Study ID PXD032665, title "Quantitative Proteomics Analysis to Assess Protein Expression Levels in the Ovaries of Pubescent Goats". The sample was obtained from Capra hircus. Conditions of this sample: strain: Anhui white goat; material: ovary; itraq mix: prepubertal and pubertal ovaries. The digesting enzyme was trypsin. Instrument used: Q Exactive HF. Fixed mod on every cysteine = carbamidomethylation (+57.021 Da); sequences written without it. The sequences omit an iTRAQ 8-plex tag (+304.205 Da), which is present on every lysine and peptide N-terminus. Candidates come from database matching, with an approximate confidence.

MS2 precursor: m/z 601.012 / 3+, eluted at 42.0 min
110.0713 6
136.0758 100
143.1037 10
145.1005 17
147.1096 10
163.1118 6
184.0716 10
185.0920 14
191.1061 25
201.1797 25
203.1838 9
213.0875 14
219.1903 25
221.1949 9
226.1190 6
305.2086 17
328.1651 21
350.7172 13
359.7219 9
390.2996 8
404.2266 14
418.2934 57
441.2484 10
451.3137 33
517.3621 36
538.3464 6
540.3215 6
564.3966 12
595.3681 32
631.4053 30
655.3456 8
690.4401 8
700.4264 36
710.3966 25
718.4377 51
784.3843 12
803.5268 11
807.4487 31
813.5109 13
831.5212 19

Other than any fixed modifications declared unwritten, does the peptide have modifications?
No, none.

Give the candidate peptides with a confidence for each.
1) LVNSLYPDGSK [firm, 99%]

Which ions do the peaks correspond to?
451.3137 → y1
538.3464 → y2
595.3681 → y3
710.3966 → y4
807.4487 → y5
404.2266 → y5++
418.2934 → b1
517.3621 → b2
631.4053 → b3
718.4377 → b4
831.5212 → b5
700.4264 → b4-H2O
813.5109 → b5-H2O
390.2996 → a1
690.4401 → a4
803.5268 → a5
185.0920 → internal PD-CO
213.0875 → internal PD
136.0758 → Y immonium
305.2086 → cleaved tag

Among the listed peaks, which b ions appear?
b1, b2, b3, b4 and b5.

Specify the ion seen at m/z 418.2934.
The peak at m/z 418.2934 is b1: the first residue (L), charge 1+.